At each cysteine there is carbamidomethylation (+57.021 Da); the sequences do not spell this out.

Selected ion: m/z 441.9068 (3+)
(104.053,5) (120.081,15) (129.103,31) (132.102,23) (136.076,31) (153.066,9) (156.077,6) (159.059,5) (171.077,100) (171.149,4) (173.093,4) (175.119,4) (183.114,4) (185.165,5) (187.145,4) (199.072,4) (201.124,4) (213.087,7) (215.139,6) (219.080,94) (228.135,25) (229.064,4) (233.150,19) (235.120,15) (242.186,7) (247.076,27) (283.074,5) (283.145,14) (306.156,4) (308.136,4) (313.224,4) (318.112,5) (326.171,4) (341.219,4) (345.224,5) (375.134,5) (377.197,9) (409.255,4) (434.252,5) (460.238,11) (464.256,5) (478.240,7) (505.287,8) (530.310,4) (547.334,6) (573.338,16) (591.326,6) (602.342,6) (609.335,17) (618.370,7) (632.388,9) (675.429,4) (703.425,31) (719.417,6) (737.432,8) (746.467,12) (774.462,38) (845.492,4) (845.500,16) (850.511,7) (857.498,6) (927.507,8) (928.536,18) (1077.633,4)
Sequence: DMAGVLKPHAATL (confident)
Mods: none
Chemical formula: C58H98N16O17S
Monoisotopic mass: 1322.7017 Da
Mass error: -2.3 ppm
Intensity explained: 36%
Bonds covered: 8 of 12
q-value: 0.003
Protein: Pyruvate carboxylase (SMACR_05967, A0A8S8ZUM7)
Organism: Sordaria macrospora
Neutral mass: 1322.699 Da
Residues the ladder does not order: D1-M2, P8-A11
Labelled peaks: 219.080 [a2], 247.076 [b2], 228.135 [int. AGV], 132.102 [y1], 233.150 [y2], 609.335 [y6], 377.197 [int. PHAA], 737.432 [y7], 850.511 [y8], 478.240 [int. PHAAT], 215.139 [y2-H2O], 591.326 [y6-H2O], 719.417 [y7-H2O], 104.053 [Imm-M], 318.112 [b3], 375.134 [b4], 434.252 [int. KPHA], 306.156 [int. PHA], 341.219 [int. AGVL], 229.064 [b2-H2O]

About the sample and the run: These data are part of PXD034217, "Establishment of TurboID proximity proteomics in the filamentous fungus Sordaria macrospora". The sample comes from Sordaria macrospora. The proteins were cleaved with trypsin. MS used: Q Exactive HF. Charge deconvolution was applied to those fragments whose charge was readable.